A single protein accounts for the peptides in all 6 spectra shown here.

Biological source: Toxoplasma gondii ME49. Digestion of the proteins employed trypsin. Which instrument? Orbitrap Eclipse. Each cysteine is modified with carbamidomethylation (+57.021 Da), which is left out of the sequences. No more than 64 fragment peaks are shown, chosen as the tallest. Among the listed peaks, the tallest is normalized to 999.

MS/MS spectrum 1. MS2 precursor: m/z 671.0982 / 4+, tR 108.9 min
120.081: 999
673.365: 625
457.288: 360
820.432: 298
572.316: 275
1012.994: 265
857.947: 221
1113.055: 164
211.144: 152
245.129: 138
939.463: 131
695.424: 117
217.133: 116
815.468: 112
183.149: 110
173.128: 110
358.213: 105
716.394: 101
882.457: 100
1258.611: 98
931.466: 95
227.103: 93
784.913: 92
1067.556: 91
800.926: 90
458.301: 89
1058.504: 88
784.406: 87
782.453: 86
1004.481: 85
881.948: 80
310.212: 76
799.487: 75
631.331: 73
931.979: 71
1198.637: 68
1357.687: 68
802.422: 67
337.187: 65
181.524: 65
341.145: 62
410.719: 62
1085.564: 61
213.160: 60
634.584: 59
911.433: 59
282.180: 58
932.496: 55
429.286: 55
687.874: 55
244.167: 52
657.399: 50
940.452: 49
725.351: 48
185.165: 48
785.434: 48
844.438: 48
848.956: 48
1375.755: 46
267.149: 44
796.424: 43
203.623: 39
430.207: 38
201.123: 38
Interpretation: FPLVSIFDADRLPENFFTDGRPK (confidence 99%)
Assigned peaks: 120.08: immonium F, 673.37: y6, 457.29: b4, 820.43: y7, 572.32: y5, 1012.99: y17 2+, 857.95: b15 2+, 1113.06: b19 2+, 211.14: internal-PL, 245.13: b2, 939.46: y16 2+, 217.13: a2, 183.15: internal-PL-CO, 173.13: internal-SI-CO, 358.21: b3, 882.46: y15 2+ isotope, 931.47: b16 2+, 227.10: internal-PE, 800.93: b14 2+, 1004.48: y17-NH3 2+, 881.95: y15 2+, 310.21: internal-PLV, 631.33: b11 2+, 802.42: y7-H2O, 337.19: y6 2+, 341.15: internal-PEN, 410.72: y7 2+, 213.16: internal-LV, 429.29: a4, 687.87: b12 2+, 244.17: y2, 657.40: b6, 185.17: internal-LV-CO, 430.21: internal-TDGR, 201.12: internal-SI

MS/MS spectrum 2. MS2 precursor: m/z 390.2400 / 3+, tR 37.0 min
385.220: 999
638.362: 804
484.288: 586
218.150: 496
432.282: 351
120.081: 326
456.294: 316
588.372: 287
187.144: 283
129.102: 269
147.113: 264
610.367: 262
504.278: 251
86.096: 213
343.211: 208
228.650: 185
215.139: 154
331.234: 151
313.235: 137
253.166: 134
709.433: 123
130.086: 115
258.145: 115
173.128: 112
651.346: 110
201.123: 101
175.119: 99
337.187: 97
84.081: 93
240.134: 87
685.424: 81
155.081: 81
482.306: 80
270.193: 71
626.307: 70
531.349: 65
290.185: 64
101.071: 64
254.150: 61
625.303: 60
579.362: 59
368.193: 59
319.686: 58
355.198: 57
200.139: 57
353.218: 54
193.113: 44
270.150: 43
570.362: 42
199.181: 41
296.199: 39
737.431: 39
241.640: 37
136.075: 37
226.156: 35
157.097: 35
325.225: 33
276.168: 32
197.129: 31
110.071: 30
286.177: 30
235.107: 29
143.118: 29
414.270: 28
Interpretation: LRDVPGVTIAK (confidence 99%)
Assigned peaks: 385.22: b3, 638.36: b6, 484.29: b4, 218.15: y2, 432.28: y4, 456.29: a4, 588.37: y6, 187.14: internal-TI-CO, 129.10: y1-H2O, 147.11: y1, 610.37: a6, 86.10: immonium L/I, 215.14: internal-TI, 331.23: y3, 253.17: b2-NH3, 709.43: a7, 130.09: y1-NH3, 258.15: internal-GVT, 201.12: y2-NH3, 84.08: immonium K-NH3, 240.13: internal-GVT-H2O, 685.42: y7, 155.08: internal-PG, 270.19: b2, 531.35: y5, 254.15: internal-VPG, 368.19: b3-NH3, 319.69: b6 2+, 355.20: internal-PGVT, 200.14: y2-H2O, 353.22: internal-VPGV, 193.11: b3 2+, 570.36: y6-H2O, 737.43: b7, 157.10: internal-GV, 197.13: internal-VP, 286.18: y6-NH3 2+, 414.27: y4-H2O

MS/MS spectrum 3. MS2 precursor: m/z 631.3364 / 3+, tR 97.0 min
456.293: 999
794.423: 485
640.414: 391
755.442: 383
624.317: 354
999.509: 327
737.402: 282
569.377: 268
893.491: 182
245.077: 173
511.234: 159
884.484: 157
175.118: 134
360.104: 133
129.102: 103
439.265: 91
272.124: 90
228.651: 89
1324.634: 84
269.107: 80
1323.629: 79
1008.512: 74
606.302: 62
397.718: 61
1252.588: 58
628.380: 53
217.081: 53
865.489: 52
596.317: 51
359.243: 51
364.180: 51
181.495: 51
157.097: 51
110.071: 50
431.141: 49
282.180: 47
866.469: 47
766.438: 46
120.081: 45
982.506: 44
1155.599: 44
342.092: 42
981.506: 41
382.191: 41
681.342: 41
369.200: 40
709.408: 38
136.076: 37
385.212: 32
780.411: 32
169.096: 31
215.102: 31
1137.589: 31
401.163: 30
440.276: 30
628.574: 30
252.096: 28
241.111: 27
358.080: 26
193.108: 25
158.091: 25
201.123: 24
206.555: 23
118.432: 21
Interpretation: HMLELLGVDEDALPALR (confidence 99%)
Assigned peaks: 456.29: y4, 794.42: b7, 640.41: y6, 755.44: y7, 624.32: b5, 999.51: y9, 737.40: b6, 569.38: y5, 893.49: b8, 245.08: internal-DE, 511.23: b4, 884.48: y8, 175.12: y1, 360.10: internal-DED, 129.10: internal-GV-CO, 439.27: y4-NH3, 272.12: internal-GVD, 228.65: y4 2+, 1324.63: b12 isotope, 269.11: b2, 1323.63: b12, 1008.51: b9, 606.30: b5-H2O, 397.72: b7 2+, 1252.59: b11, 217.08: internal-DE-CO, 359.24: y3, 364.18: b3-H2O, 157.10: internal-GV, 110.07: immonium H, 431.14: internal-DEDA, 282.18: internal-ALP, 866.47: y8-H2O, 982.51: y9-H2O isotope, 1155.60: y11, 342.09: internal-DED-H2O, 981.51: y9-H2O, 382.19: b3, 709.41: a6, 169.10: internal-PA, 215.10: internal-VD, 1137.59: y11-H2O, 241.11: a2, 158.09: y1-NH3

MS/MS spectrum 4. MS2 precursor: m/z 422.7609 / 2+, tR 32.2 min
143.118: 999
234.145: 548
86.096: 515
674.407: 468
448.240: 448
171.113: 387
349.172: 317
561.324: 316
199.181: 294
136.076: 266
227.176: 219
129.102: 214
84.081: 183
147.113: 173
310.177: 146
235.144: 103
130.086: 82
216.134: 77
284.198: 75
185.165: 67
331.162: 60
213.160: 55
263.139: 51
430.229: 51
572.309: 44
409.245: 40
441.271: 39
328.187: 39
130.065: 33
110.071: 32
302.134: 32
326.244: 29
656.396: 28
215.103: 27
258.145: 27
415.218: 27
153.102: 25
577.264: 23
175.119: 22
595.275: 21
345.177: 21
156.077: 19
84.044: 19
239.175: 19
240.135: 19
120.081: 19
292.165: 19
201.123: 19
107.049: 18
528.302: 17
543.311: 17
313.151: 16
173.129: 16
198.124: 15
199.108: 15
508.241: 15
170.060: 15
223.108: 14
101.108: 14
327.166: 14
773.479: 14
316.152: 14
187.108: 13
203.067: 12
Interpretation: AVLIVDSK (confidence 99%)
Assigned peaks: 143.12: a2, 234.15: y2, 86.10: immonium L/I, 674.41: y6, 448.24: y4, 171.11: b2, 349.17: y3, 561.32: y5, 199.18: internal-LI-CO, 227.18: internal-LI, 129.10: y1-H2O, 84.08: immonium K-NH3, 147.11: y1, 130.09: y1-NH3, 216.13: y2-H2O, 284.20: b3, 185.17: internal-VL-CO, 331.16: y3-H2O, 213.16: internal-VL, 430.23: y4-H2O, 441.27: internal-LIVD, 328.19: internal-IVD, 302.13: internal-VDS, 326.24: internal-VLI, 656.40: y6-H2O, 215.10: internal-VD, 415.22: internal-IVDS, 153.10: b2-H2O, 543.31: y5-H2O, 101.11: immonium K, 773.48: y7, 187.11: internal-VD-CO, 203.07: internal-DS

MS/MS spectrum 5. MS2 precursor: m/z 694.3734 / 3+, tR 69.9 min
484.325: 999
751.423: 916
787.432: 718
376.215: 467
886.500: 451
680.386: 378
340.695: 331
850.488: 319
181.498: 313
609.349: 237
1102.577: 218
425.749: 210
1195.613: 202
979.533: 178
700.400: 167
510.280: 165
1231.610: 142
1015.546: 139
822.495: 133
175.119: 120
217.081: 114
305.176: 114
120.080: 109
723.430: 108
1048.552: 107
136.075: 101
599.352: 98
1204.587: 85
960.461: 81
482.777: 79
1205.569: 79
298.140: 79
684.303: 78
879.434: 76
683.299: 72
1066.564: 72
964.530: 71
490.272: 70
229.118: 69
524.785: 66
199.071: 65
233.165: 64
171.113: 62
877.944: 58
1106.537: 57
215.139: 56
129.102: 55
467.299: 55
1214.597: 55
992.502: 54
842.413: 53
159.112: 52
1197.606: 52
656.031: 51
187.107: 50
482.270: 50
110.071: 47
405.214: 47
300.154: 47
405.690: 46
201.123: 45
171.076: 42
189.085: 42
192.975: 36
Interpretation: RNPAAVAAVESEVSTDPIVR (confidence 99%)
Assigned peaks: 484.33: y4, 751.42: b8, 787.43: y7, 376.22: b8 2+, 886.50: y8, 680.39: b7, 340.70: b7 2+, 850.49: b9, 609.35: b6, 1102.58: y10, 425.75: b9 2+, 1195.61: b12, 979.53: b10, 700.40: y6, 510.28: b5, 1231.61: y11, 1015.55: y9, 822.50: a9, 175.12: y1, 217.08: internal-ES, 305.18: b6 2+, 723.43: a8, 1048.55: b11-H2O, 599.35: y5, 1066.56: b11, 490.27: b10 2+, 229.12: internal-VE, 524.79: b11-H2O 2+, 199.07: internal-ES-H2O, 171.11: internal-AV, 467.30: y4-NH3, 1214.60: y11-NH3, 159.11: internal-VS-CO, 187.11: internal-VS, 300.15: internal-AVE, 201.12: internal-VE-CO

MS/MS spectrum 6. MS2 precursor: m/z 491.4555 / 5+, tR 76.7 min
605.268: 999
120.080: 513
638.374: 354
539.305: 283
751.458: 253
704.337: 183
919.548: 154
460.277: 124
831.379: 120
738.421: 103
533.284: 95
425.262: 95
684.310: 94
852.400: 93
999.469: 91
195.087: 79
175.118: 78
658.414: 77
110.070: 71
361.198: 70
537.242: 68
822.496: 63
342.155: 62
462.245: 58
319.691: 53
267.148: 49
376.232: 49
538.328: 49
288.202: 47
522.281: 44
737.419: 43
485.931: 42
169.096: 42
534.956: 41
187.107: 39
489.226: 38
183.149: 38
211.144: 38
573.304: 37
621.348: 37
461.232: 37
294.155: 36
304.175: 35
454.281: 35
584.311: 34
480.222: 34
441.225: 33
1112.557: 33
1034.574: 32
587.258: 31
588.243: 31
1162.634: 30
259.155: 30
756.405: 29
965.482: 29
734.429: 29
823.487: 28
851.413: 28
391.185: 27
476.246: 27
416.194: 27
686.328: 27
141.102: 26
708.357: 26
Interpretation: RFGEDVFFGHVQDPALVNHLR (confidence 99%)
Assigned peaks: 605.27: b5, 120.08: immonium F, 638.37: y5, 539.31: y4, 751.46: y6, 704.34: b6, 919.55: y8, 460.28: y8 2+, 425.26: y3, 195.09: internal-GH, 175.12: y1, 110.07: immonium H, 361.20: b3, 822.50: y7, 342.16: internal-FGH, 319.69: y5 2+, 376.23: y6 2+, 288.20: y2, 522.28: y4-NH3, 485.93: y13 3+, 169.10: internal-PA, 534.96: y14 3+, 489.23: internal-FFGH, 573.30: y10-NH3 2+, 621.35: y5-NH3, 294.16: internal-GHV, 304.18: b2, 480.22: internal-HVQD, 441.23: internal-FGHV, 1034.57: y9, 587.26: b5-H2O, 588.24: b5-NH3, 1162.63: y10, 734.43: y6-NH3, 851.41: b7, 686.33: b6-H2O, 141.10: internal-PA-CO

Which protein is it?
protein disulfide-isomerase (TGME49_224060, A0A125YVC1).

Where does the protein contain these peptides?
RFGEDVFFGHVQDPALVNHLR (240-260), FPLVSIFDADRLPENFFTDGRPK (320-342), AVLIVDSK (343-350), RNPAAVAAVESEVSTDPIVR (351-370), HMLELLGVDEDALPALR (397-413), LRDVPGVTIAK (531-541).

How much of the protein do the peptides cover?
100 of 622 residues; coverage 16%.